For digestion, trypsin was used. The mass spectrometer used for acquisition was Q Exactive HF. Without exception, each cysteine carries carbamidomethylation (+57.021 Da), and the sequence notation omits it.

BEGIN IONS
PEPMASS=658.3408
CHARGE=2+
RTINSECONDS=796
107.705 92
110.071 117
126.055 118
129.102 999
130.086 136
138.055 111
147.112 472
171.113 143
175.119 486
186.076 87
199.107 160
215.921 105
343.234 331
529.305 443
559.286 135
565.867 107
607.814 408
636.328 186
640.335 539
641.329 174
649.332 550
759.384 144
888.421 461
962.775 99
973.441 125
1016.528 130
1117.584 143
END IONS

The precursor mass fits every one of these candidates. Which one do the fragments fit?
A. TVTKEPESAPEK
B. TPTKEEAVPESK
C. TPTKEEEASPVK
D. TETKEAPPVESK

Candidate C. Matched b and y ions: 2 for A, 8 for B, 10 for C and 2 for D.

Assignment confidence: very strong, 99%
Identified fragments: 129.102 = y1-H2O, 130.086 = y1-NH3, 147.112 = y1, 171.113 = a2, 199.107 = b2, 343.234 = y3, 559.286 = y10++, 607.814 = y11++, 649.332 = parent-H2O++, 759.384 = y7, 888.421 = y8, 973.441 = b9, 1016.528 = y9, 1117.584 = y10